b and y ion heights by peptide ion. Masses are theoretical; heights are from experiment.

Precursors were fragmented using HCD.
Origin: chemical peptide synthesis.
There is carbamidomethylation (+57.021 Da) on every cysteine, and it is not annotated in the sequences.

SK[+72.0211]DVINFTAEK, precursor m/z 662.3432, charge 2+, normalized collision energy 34
147.113=1.00 <y1+>,
276.155=0.06 <y2+>,
288.155=0.11 <b2+>,
347.193=0.03 <y3+>,
403.182=0.08 <b3+>,
448.240=0.03 <y4+>,
709.352=0.08 <y6+>,
822.436=0.06 <y7+>,
977.494=0.13 <b8+>,
1036.531=0.09 <y9+>

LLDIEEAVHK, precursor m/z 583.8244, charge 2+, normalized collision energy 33
147.113=0.09 <y1+>,
227.175=0.27 <b2+>,
284.172=0.42 <y2+>,
342.202=0.38 <b3+>,
383.240=0.10 <y3+>,
413.227=0.05 <y7++>,
454.277=0.11 <y4+>,
455.286=0.02 <b4+>,
470.740=0.06 <y8++>,
527.282=0.06 <y9++>,
583.320=0.16 <y5+>,
712.362=0.42 <y6+>,
713.372=0.12 <b6+>,
784.409=0.01 <b7+>,
825.446=0.27 <y7+>,
883.477=0.01 <b8+>,
940.473=1.00 <y8+>,
1053.557=0.18 <y9+>

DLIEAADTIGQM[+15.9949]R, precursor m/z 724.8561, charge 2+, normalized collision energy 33
175.119=0.14 <y1+>,
229.118=1.00 <b2+>,
322.154=0.07 <y2+>,
342.202=0.32 <b3+>,
450.213=0.06 <y3+>,
471.245=0.16 <b4+>,
507.234=0.49 <y4+>,
542.282=0.09 <b5+>,
613.319=0.05 <b6+>,
620.318=0.17 <y5+>,
721.366=0.31 <y6+>,
728.346=0.01 <b7+>,
829.394=0.02 <b8+>,
836.393=0.41 <y7+>,
907.430=0.51 <y8+>,
978.467=0.54 <y9+>,
1107.510=0.60 <y10+>,
1220.594=0.11 <y11+>

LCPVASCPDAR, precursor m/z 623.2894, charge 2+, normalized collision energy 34
175.119=0.05 <y1+>,
246.156=0.25 <y2+>,
274.122=0.18 <b2+>,
309.637=0.01 <y5++>,
438.206=0.01 <y8++>,
458.236=0.05 <y4+>,
470.243=0.01 <b4+>,
486.732=0.16 <y9++>,
566.747=0.02 <y10++>,
618.266=0.07 <y5+>,
705.298=0.19 <y6+>,
776.336=0.51 <y7+>,
875.404=0.14 <y8+>,
972.457=1.00 <y9+>

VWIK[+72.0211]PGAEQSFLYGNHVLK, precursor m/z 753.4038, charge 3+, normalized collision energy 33
147.113=0.16 <y1+>,
260.197=0.10 <y2+>,
286.155=0.84 <b2+>,
359.265=0.07 <y3+>,
399.239=0.18 <b3+>,
415.730=0.04 <y7++>,
496.324=0.07 <y4+>,
599.355=0.08 <b4+>,
667.389=0.28 <y6+>,
753.391=0.10 <y13++>,
830.428=1.00 <y15++>,
930.486=0.23 <y16++>,
943.536=0.25 <y8+>,
953.509=0.07 <b8+>,
1090.604=0.22 <y9+>,
1177.636=0.23 <y10+>,
1305.695=0.09 <y11+>,
1434.738=0.06 <y12+>,
1562.796=0.06 <y14+>,
1659.849=0.18 <y15+>

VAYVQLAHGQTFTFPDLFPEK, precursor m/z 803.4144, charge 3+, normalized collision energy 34
147.113=0.65 <y1+>,
171.113=0.40 <b2+>,
187.108=0.12 <y3++>,
276.155=0.10 <y2+>,
334.176=0.28 <b3+>,
373.208=1.00 <y3+>,
520.277=0.28 <y4+>,
633.361=0.16 <y5+>,
748.388=0.13 <y6+>,
845.440=0.50 <y7+>,
992.509=0.24 <y8+>,
1067.563=0.23 <b10+>,
1093.556=0.18 <y9+>,
1240.625=0.14 <y10+>

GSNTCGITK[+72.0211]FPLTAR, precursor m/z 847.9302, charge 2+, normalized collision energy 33
145.061=0.02 <b2+>,
175.119=0.11 <y1+>,
246.156=0.07 <y2+>,
259.104=0.04 <b3+>,
347.204=0.10 <y3+>,
360.151=0.14 <b4+>,
460.288=0.04 <y4+>,
503.290=0.01 <y8++>,
557.341=0.70 <y5+>,
577.203=0.02 <b6+>,
704.409=0.47 <y6+>,
904.525=0.30 <y7+>,
1005.573=1.00 <y8+>,
1118.657=0.16 <y9+>,
1175.678=0.62 <y10+>

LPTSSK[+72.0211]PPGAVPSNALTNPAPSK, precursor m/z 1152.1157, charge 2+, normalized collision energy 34
147.113=0.15 <y1+>,
211.144=0.14 <b2+>,
312.192=0.13 <b3+>,
331.198=0.98 <y3+>,
399.224=0.14 <b4+>,
402.235=0.12 <y4+>,
486.256=0.10 <b5+>,
499.287=0.44 <y5+>,
613.330=0.19 <y6+>,
686.372=0.15 <b6+>,
714.378=0.24 <y7+>,
809.433=0.55 <y17++>,
1196.627=0.73 <y12+>,
1423.754=0.25 <y15+>,
1520.807=0.29 <y16+>,
1617.859=1.00 <y17+>

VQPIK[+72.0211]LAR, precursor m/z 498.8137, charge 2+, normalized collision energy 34
175.119=0.06 <y1+>,
228.134=0.13 <b2+>,
246.156=0.02 <y2+>,
280.182=0.01 <y4++>,
325.187=0.01 <b3+>,
336.724=0.01 <y5++>,
359.240=0.04 <y3+>,
385.250=0.21 <y6++>,
559.356=0.14 <y4+>,
672.440=0.08 <y5+>,
751.471=0.01 <b6+>,
769.493=1.00 <y6+>,
897.552=0.01 <y7+>